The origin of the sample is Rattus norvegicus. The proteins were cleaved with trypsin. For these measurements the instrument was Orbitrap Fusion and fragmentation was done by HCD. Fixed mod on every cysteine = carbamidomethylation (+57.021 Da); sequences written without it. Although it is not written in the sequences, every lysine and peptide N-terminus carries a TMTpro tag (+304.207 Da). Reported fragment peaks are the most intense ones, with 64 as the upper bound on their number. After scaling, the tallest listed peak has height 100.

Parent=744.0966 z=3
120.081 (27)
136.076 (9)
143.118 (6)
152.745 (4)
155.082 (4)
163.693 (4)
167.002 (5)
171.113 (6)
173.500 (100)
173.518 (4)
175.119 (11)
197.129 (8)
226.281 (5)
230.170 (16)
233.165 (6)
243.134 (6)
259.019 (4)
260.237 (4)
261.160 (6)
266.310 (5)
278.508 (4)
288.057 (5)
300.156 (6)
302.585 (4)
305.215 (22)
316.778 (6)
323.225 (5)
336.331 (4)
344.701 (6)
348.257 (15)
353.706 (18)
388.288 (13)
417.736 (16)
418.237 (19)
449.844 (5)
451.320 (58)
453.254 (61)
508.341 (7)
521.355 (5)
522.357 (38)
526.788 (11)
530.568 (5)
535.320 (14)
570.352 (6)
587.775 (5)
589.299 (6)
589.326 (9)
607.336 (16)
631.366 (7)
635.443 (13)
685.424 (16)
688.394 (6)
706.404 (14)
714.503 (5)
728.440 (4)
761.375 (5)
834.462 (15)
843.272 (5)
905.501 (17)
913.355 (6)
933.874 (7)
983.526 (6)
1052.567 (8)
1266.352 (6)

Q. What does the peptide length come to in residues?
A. 15 residues in total.

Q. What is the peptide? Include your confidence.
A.
* TNSVQAFLGLEMLAK [high, 99%]

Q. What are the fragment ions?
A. F immonium at 120.08, GLE internal at 300.16, whole tag at 305.22, y1 at 451.32, y2 at 522.36, b3-H2O at 589.33, b3 at 607.34, y3 at 635.44, b4-H2O at 688.39, b4 at 706.40, b5 at 834.46, b6 at 905.50, b7 at 1052.57

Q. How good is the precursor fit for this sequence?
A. The calculated m/z equals 744.0969; accordingly, the error equals -0.4 ppm.

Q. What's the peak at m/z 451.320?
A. Ion: y1. m/z: 451.320. Corresponds to the last residue (K), charge 1+.